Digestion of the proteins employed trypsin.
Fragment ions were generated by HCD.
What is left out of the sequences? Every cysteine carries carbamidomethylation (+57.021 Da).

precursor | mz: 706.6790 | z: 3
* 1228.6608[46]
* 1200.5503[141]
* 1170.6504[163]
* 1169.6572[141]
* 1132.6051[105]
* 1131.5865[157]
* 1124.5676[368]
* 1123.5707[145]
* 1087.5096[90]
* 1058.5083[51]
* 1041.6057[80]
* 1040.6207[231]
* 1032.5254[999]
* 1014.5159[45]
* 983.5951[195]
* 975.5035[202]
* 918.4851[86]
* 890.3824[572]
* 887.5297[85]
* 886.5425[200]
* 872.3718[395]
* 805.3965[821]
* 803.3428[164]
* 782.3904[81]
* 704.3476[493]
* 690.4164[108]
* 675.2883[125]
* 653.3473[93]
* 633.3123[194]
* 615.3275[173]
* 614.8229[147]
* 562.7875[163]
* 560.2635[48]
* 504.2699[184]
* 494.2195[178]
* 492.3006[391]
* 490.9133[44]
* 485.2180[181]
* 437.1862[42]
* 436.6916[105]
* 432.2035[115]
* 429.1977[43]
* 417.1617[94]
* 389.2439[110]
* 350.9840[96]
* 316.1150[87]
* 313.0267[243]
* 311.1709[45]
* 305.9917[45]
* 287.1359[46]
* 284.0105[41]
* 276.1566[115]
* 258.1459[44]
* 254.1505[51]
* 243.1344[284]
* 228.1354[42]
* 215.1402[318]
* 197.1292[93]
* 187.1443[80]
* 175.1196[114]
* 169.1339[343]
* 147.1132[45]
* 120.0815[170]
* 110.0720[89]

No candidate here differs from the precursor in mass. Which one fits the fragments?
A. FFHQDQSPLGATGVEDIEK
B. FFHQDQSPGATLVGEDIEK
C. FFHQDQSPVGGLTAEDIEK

Select C (FFHQDQSPVGGLTAEDIEK).

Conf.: confident, 99%
Labelled peaks:
y1: 147.11
y2: 276.16
y3: 389.24
y4: 504.27
y5: 633.31
y6: 704.35
y7: 805.40
y8: 918.49
y9: 975.50
y10: 1032.53
y11: 1131.59
y12: 1228.66
y12^2+: 614.82
b3: 432.20
b4: 560.26
b5: 675.29
b6: 803.34
b7: 890.38
b8^2+: 494.22
b11: 1200.55
y2-H2O: 258.15
y10-H2O: 1014.52
b7-H2O: 872.37
b7-H2O^2+: 436.69
b7-NH3^2+: 437.19
b8-H2O^2+: 485.22
int PV-CO: 169.13
int LT-CO: 187.14
int PV: 197.13
int LT: 215.14
int GGL: 228.14
int IE: 243.13
int PVG: 254.15
int PVGG: 311.17
int AED: 316.12
int TAED: 417.16
int AEDI: 429.20
imm. H: 110.07
imm. F: 120.08
y12^2+ isotope: 615.33